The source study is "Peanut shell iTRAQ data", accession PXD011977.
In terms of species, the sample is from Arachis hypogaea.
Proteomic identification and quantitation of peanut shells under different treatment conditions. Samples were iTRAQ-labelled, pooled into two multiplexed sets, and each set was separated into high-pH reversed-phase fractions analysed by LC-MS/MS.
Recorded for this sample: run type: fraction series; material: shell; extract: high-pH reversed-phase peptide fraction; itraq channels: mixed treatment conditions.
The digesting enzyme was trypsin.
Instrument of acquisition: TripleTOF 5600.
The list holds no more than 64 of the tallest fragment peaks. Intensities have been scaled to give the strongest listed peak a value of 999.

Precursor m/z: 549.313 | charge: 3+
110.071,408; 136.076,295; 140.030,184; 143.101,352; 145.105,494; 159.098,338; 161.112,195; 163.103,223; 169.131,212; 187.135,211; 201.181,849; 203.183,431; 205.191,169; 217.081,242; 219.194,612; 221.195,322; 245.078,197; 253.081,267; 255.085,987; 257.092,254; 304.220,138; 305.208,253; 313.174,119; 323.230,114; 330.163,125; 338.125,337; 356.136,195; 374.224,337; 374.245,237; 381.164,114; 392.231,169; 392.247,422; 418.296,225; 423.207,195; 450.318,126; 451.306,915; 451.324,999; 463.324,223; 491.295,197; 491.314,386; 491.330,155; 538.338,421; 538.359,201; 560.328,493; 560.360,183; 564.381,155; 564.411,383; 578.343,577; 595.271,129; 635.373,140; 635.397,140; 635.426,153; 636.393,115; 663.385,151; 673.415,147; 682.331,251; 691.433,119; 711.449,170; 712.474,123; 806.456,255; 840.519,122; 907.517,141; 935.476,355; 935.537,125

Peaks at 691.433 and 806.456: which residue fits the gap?
Here the gap is 115.023, a match for aspartate (D) with its residue mass of 115.027.

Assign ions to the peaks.
intact tag at 305.208 | y1 at 451.324 | b3-H2O at 560.328 | y2 at 564.411 | b3 at 578.343 | b4-H2O at 673.415 | b4 at 691.433 | y3 at 711.449 | b5 at 806.456 | y4 at 840.519 | a6 at 907.517 | b6 at 935.476

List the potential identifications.
1) (itraq8)-ATTIDEFLK(itraq8), 99%

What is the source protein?
Uncharacterized protein (Ahy_B06g082787, A0A444YNX1), residues 202 to 210 (other genes whose proteins hold it: 9).